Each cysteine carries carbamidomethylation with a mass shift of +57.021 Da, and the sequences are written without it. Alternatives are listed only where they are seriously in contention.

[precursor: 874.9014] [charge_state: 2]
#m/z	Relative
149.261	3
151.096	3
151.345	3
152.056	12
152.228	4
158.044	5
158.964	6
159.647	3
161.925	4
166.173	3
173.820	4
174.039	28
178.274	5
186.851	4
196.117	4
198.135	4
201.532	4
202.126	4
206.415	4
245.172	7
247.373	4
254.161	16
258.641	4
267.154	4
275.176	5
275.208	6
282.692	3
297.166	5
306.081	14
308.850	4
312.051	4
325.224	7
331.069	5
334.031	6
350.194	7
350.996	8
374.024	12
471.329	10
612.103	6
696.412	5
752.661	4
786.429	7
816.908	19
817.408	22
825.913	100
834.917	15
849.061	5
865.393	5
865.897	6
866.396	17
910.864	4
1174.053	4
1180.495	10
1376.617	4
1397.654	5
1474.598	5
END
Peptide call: unassigned

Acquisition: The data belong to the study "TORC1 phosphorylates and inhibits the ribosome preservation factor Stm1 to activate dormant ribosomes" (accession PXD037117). Species listed for the study: Saccharomyces cerevisiae and Homo sapiens. Recorded for this sample: extract: phosphopeptides (Fe(III)-IMAC enrichment). Instrument: Orbitrap Fusion Lumos.